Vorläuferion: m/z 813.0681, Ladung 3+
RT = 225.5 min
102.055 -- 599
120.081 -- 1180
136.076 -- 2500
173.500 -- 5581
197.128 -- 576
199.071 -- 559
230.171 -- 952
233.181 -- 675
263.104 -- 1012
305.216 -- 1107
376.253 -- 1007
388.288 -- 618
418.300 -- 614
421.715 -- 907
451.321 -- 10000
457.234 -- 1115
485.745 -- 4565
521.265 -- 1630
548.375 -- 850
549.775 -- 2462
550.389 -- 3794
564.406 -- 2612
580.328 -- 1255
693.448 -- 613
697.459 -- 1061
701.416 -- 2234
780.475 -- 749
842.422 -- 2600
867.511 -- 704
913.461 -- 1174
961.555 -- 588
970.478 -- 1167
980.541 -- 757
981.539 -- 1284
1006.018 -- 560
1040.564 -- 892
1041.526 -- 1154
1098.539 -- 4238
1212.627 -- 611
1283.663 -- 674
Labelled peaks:
* 102.055 = E immonium
* 120.081 = F immonium
* 136.076 = Y immonium
* 305.216 = cleaved tag
* 451.321 = y1
* 564.406 = y2
* 693.448 = y3
* 780.475 = y4
* 842.422 = b8
* 867.511 = y5
Matches:
- LGESVQDLSSFDEYSSELK[+304.2071], 90%
Modified residues: a TMTpro tag on K19 | Precursor mass error: -1.8 ppm | Intensity explained: 34% | Backbone bonds with an ion: 6 of 18 | From protein: V-type proton ATPase subunit H (Atp6v1h, Q8BVE3) | Taxon: Mus musculus | Measured neutral mass: 2436.182 Da

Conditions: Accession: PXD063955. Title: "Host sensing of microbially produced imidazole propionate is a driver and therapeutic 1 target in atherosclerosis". The biological source of the sample is Mus musculus. Peptides were produced with trypsin as the protease. Spectra were recorded on Orbitrap Fusion using HCD fragmentation.